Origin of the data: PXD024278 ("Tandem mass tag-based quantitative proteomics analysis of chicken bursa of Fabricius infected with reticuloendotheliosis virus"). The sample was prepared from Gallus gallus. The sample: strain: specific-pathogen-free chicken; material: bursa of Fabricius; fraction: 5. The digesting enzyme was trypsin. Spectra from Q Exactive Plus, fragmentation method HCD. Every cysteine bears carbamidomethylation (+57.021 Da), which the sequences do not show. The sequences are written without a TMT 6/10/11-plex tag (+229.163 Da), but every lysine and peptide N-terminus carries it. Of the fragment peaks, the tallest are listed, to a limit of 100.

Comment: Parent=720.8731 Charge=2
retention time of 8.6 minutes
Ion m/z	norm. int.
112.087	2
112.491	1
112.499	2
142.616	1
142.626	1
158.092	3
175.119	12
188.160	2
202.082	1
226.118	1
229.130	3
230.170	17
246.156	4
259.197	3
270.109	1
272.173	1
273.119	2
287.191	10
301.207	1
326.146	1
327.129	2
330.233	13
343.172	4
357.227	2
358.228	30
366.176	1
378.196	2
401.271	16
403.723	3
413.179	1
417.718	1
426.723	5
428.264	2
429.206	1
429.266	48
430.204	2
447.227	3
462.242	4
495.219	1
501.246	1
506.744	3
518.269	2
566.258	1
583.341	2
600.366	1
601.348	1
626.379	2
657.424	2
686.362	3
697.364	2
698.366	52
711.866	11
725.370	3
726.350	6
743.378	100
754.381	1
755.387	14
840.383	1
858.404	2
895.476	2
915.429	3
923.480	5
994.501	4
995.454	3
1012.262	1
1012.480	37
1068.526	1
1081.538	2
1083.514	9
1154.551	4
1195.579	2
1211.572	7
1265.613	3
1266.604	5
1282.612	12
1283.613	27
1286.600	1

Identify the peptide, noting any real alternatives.
* GAAPGDGPAASNAR 99%

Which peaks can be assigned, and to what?
112.087: imm. R-NH3; 158.092: y_1-NH3; 175.119: y_1; 202.082: internal SN; 226.118: internal APG; 229.130: y_2-NH3; 230.170: whole tag; 246.156: y_2; 259.197: a_1; 270.109: internal PGD; 273.119: internal ASN; 287.191: b_1; 327.129: internal PGDG; 330.233: a_2; 343.172: y_3-NH3; 358.228: b_2; 401.271: a_3; 429.266: b_3; 430.204: y_4-NH3; 447.227: y_4; 495.219: internal PGDGPA; 501.246: y_5-NH3; 506.744: y_11^2+; 518.269: y_5; 583.341: b_5; 686.362: y_7; 698.366: b_6; 711.866: precursor-H2O^2+; 725.370: y_8-H2O; 726.350: y_8-NH3; 743.378: y_8; 755.387: b_7; 840.383: y_9-H2O; 858.404: y_9; 895.476: a_9; 915.429: y_10; 923.480: b_9; 994.501: b_10; 995.454: y_11-NH3; 1012.480: y_11; 1081.538: b_11; 1083.514: y_12; 1154.551: y_13; 1195.579: b_12

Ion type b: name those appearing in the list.
b1, b2, b3, b5, b6, b7, b9, b10, b11 and b12.

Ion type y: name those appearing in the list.
y1, y2, y4, y5, y7, y8, y9, y10, y11, y12 and y13.

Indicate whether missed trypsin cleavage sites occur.
No missed sites.

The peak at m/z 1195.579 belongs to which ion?
The signal at m/z 1195.579 corresponds to b_12, namely the first 12 residues (GAAPGDGPAASN), charge 1+.